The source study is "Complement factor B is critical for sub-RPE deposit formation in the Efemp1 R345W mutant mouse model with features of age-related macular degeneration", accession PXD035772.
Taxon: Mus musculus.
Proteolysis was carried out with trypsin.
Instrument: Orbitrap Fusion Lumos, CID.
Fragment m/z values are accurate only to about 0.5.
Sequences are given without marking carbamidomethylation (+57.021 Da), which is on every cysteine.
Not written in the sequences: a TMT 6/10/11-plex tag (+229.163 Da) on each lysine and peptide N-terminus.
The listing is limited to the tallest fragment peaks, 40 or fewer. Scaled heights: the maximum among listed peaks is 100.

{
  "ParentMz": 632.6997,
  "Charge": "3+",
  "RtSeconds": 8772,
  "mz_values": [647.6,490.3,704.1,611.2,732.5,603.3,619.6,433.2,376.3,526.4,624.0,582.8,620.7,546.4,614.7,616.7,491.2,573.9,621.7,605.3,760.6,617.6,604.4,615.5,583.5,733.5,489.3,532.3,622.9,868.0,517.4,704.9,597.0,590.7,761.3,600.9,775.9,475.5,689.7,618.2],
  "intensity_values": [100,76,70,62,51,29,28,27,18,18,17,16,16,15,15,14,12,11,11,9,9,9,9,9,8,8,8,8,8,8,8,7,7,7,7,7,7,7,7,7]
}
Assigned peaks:
y8++ or y3: 647.6
b2: 490.3
y9++: 704.1
b3: 603.3
y1: 376.3
y6++: 526.4
b2 isotope: 491.2
y10++: 760.6
b3 isotope: 604.4
y7++: 583.5
y2: 532.3
y6-H2O++: 517.4
b10++: 761.3
Peptide call: M[+15.9949]LLQNYLQN[+0.9840]RK
Confidence in the match: low
Other contenders: M[+15.9949]LLQ[+0.9840]NYLQNRK (very low); M[+15.9949]LLQNYLQ[+0.9840]NRK (very low)
These differ only in where the modification sits.
From protein: Inositol 1,4,5-trisphosphate-gated calcium channel ITPR3 (Itpr3, P70227)
Organism: Mus musculus
Precursor neutral mass: 1895.077 Da